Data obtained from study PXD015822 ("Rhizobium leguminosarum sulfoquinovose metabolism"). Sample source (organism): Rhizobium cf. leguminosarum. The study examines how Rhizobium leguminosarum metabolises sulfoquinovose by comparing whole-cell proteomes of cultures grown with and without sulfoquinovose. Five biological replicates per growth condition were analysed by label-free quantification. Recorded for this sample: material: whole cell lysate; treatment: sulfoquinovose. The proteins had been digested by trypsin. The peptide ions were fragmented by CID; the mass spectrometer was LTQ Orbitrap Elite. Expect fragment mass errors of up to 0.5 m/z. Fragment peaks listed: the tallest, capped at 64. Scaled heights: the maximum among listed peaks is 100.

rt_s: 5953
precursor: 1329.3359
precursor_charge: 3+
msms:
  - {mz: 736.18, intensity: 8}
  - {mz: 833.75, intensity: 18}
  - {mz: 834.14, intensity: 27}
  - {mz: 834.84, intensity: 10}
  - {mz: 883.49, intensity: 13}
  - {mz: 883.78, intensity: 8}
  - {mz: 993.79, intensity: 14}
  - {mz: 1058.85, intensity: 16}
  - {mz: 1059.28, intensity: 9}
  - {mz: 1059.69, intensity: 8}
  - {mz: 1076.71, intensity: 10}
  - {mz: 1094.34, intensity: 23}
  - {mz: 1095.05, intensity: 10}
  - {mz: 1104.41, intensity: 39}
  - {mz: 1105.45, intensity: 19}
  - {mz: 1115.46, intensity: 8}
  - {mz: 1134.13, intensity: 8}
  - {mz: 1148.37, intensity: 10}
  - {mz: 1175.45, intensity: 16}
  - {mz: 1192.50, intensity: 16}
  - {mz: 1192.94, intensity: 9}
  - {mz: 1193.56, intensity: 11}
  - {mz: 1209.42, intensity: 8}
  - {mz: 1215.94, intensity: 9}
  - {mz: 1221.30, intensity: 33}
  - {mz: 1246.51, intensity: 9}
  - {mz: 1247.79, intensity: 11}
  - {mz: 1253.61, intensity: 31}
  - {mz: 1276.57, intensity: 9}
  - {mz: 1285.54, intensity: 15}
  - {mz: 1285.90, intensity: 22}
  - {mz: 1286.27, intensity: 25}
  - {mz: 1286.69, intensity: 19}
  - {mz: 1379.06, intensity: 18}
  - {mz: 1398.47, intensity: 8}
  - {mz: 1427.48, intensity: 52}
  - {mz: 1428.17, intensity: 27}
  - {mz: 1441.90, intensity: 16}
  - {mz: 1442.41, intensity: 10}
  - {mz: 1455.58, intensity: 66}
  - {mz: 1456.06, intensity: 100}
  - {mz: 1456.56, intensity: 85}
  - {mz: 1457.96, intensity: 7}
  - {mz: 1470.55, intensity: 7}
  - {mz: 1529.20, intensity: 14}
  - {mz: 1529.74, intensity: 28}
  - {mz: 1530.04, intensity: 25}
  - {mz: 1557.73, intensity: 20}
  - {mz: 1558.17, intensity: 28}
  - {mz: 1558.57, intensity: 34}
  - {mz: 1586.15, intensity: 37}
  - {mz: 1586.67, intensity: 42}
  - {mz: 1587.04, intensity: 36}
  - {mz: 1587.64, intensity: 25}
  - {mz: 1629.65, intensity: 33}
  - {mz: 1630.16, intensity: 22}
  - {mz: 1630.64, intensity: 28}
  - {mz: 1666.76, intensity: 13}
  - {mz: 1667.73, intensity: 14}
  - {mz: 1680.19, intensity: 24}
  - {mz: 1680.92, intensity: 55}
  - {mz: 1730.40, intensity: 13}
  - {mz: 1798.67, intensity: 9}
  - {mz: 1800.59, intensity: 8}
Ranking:
1) VEIGEVTSGGFGPSVEGPVAMGYVPVSHAAPGTLVYAEVR, 0.99
Mods: none
Formula: C179H277N45O56S
Calculated mass: 3984.9932 Da
Mass error: -1.8 ppm
Intensity explained: 46%
Bonds covered: 22 of 39
Precursor neutral mass: 3984.986 Da
Residues the ladder does not order: V1-E2, G4-T7, S14-V15, P18-V19, G22-Y23, S27-H28, P31-R40
Fragment annotation: y14^2 or y6 (736.18) | y16^2 (834.14) | y17^2 (883.49) | y19^2 (993.79) | y20^2 (1059.28) | b11 (1076.71) | y21^2 (1095.05) | y10 (1104.41) | y10 iso1 (1105.45) | b12-H2O (1115.46) | y11 (1175.45) | y23^2 (1192.50) | b25^2 (1209.42) | y37^3 (1215.94) | y24^2 (1221.30) | y12 (1246.51) | y38^3 (1253.61) | y25^2 (1285.90) | y27^2 (1379.06) | y28^2 (1427.48) | b30^2 (1441.90) | y29^2 (1456.06) | y14 (1470.55) | y30^2 (1529.74) | y31^2 (1558.17) | y32^2 (1586.67) | y33^2 (1629.65) | y16 (1666.76) | y16 iso1 (1667.73)